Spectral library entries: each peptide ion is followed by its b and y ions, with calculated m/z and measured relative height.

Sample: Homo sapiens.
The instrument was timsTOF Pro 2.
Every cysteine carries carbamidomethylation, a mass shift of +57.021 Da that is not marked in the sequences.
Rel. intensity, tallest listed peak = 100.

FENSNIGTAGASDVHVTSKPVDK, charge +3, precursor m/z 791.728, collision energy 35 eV
| 262.140 | 86 | <y2>
| 391.161 | 100 | <b3>
| 458.261 | 32 | <y4>
| 478.193 | 54 | <b4>
| 592.236 | 78 | <b5>
| 705.320 | 100 | <b6>
| 720.378 | 91 | <y14 2+>
| 755.897 | 86 | <y15 2+>
| 762.342 | 43 | <b7>
| 806.420 | 23 | <y16 2+>
| 834.931 | 76 | <y17 2+>
| 873.504 | 40 | <y8>
| 891.473 | 61 | <y18 2+>
| 934.427 | 12 | <b9>
| 948.495 | 67 | <y19 2+>
| 992.011 | 69 | <y20 2+>
| 1113.553 | 59 | <y22 2+>

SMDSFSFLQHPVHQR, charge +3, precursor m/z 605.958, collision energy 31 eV
| 421.139 | 85 | <b4>
| 440.236 | 100 | <y3>
| 624.833 | 94 | <y10 2+>
| 636.358 | 36 | <y5>
| 698.368 | 64 | <y11 2+>
| 741.884 | 90 | <y12 2+>
| 773.417 | 50 | <y6>
| 799.397 | 67 | <y13 2+>

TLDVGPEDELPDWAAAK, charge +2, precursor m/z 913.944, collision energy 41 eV
| 289.187 | 81 | <y3>
| 330.166 | 100 | <b3>
| 429.234 | 55 | <b4>
| 486.256 | 47 | <b5>
| 712.351 | 44 | <b7>
| 758.383 | 25 | <y7>
| 871.467 | 46 | <y8>
| 1069.505 | 22 | <b10>

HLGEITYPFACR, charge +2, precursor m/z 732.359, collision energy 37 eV
| 251.150 | 100 | <b2>
| 406.187 | 73 | <y3>
| 437.214 | 71 | <b4>
| 550.298 | 53 | <b5>
| 553.255 | 58 | <y4>
| 650.308 | 50 | <y5>
| 651.346 | 52 | <b6>
| 813.371 | 84 | <y6>
| 814.409 | 34 | <b7>
| 914.419 | 71 | <y7>
| 1027.503 | 41 | <y8>
| 1058.531 | 29 | <b9>
| 1213.567 | 80 | <y10>
| 1326.651 | 47 | <y11>

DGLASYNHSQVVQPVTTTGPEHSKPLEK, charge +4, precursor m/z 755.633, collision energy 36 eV
| 276.155 | 25 | <y2>
| 286.140 | 52 | <b3>
| 357.177 | 32 | <b4>
| 389.239 | 45 | <y3>
| 444.209 | 37 | <b5>
| 486.292 | 20 | <y4>
| 532.790 | 34 | <y9 2+>
| 537.236 | 99 | <b10 2+>
| 586.770 | 20 | <b11 2+>
| 607.272 | 49 | <b6>
| 614.387 | 58 | <y5>
| 636.304 | 32 | <b12 2+>
| 662.349 | 38 | <y12 2+>
| 700.334 | 41 | <b13 2+>
| 701.419 | 27 | <y6>
| 712.873 | 71 | <y13 2+>
| 721.315 | 29 | <b7>
| 762.407 | 22 | <y14 2+>
| 810.933 | 100 | <y15 2+>
| 838.478 | 23 | <y7>
| 874.963 | 40 | <y16 2+>
| 924.497 | 28 | <y17 2+>
| 974.031 | 60 | <y18 2+>
| 1064.573 | 3 | <y9>
| 1073.465 | 31 | <b10>
| 1091.524 | 31 | <b21 2+>
| 1121.595 | 14 | <y10>
| 1172.533 | 16 | <b11>
| 1271.601 | 42 | <b12>
| 1424.738 | 28 | <y13>

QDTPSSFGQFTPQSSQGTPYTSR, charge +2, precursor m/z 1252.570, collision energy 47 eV
| 363.199 | 98 | <y3>
| 529.225 | 79 | <b5>
| 616.257 | 87 | <b6>
| 623.315 | 86 | <y5>
| 724.362 | 38 | <y6>
| 763.326 | 100 | <b7>
| 909.442 | 45 | <y8>
| 1095.474 | 38 | <b10>
| 1308.618 | 62 | <y12>
| 1409.666 | 37 | <y13>

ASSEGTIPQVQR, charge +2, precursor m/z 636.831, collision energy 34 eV
| 303.178 | 83 | <y2>
| 375.151 | 60 | <b4>
| 402.246 | 100 | <y3>
| 530.305 | 99 | <y4>
| 627.357 | 93 | <y5>
| 740.441 | 57 | <y6>
| 841.489 | 45 | <y7>
| 898.510 | 66 | <y8>
| 970.484 | 55 | <b10>
| 1027.553 | 57 | <y9>
| 1114.585 | 19 | <y10>

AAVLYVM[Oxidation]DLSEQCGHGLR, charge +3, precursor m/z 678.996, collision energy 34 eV
| 242.150 | 59 | <b3>
| 288.203 | 64 | <y2>
| 345.224 | 21 | <y3>
| 482.283 | 36 | <y4>
| 518.297 | 65 | <b5>
| 522.238 | 42 | <y9 2+>
| 539.305 | 58 | <y5>
| 617.366 | 52 | <b6>
| 636.294 | 43 | <y11 2+>
| 699.336 | 29 | <y6>
| 709.811 | 88 | <y12 2+>
| 759.345 | 100 | <y13 2+>
| 840.877 | 46 | <y14 2+>
| 845.882 | 58 | <b15 2+>
| 897.419 | 49 | <y15 2+>
| 982.472 | 34 | <y17 2+>
| 1043.469 | 29 | <y9>
| 1156.553 | 28 | <y10>
| 1271.580 | 27 | <y11>
| 1418.615 | 15 | <y12>

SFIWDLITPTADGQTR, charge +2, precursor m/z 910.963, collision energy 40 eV
| 348.192 | 81 | <b3>
| 461.247 | 48 | <y4>
| 534.271 | 78 | <b4>
| 649.298 | 71 | <b5>
| 762.382 | 53 | <b6>
| 845.411 | 100 | <y8>
| 875.466 | 34 | <b7>
| 946.459 | 70 | <y9>
| 976.514 | 70 | <b8>
| 1059.543 | 61 | <y10>
| 1172.627 | 58 | <y11>
| 1473.733 | 74 | <y13>

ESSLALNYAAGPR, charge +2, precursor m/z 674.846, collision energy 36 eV
| 217.082 | 23 | <b2>
| 272.172 | 24 | <y2>
| 304.114 | 60 | <b3>
| 329.193 | 33 | <y3>
| 400.230 | 33 | <y4>
| 417.198 | 36 | <b4>
| 471.267 | 36 | <y5>
| 488.235 | 39 | <b5>
| 601.319 | 27 | <b6>
| 634.331 | 69 | <y6>
| 748.374 | 89 | <y7>
| 861.458 | 100 | <y8>
| 932.495 | 85 | <y9>
| 949.463 | 28 | <b9>
| 1045.579 | 24 | <y10>
| 1132.611 | 19 | <y11>